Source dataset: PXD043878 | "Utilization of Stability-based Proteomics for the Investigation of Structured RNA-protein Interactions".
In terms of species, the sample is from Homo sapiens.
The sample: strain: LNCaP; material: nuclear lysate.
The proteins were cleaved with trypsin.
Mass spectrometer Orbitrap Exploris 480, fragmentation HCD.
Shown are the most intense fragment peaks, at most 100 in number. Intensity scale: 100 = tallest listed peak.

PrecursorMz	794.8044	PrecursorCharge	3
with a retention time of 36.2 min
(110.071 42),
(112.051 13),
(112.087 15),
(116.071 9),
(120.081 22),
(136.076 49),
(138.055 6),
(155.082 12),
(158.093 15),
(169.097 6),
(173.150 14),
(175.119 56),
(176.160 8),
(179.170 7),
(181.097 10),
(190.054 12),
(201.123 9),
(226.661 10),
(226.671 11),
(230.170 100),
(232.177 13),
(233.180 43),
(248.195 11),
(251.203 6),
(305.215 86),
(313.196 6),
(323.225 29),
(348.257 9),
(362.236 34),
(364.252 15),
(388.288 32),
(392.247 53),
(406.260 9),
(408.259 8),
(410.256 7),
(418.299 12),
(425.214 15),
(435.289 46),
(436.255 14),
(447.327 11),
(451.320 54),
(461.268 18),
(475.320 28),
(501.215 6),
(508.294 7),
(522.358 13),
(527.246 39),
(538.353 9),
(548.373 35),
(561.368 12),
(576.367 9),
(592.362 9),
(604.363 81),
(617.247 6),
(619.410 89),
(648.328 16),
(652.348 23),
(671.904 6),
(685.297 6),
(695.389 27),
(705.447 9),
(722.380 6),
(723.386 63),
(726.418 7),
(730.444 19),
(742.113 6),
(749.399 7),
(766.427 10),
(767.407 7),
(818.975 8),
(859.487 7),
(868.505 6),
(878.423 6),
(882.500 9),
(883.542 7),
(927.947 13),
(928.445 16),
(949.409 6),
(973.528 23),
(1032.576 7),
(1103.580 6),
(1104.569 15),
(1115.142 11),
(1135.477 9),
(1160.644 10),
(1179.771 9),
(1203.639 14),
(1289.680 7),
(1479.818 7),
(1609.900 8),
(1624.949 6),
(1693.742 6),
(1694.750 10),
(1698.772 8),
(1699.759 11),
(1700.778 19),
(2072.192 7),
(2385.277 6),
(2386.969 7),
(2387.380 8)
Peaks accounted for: intact tag (305.215); b1 (362.236); a2 (447.327); y1 (451.320); b2 (475.320); internal-PTGNM (501.215); y2 (522.358); a3 (576.367); b3 (604.363); y3 (619.410); y7^2 (705.447); y4-NH3 (730.444); b6 (859.487); b11^2 (882.500); b7 (973.528); b8 (1104.569); y5 (1179.771); b9 (1203.639)
Peptide matches:
1. [+304.2071]-GIEPTGNMVK[+304.2071]QPAK[+304.2071] (confident, 99%)
Mods: a TMTpro tag on the N-terminus, a TMTpro tag on K10 and a TMTpro tag on K14
Monoisotopic mass: 2381.3922 Da
Error: -0.4 ppm
Share of listed intensity explained: 29%
Bond coverage: 10 of 13
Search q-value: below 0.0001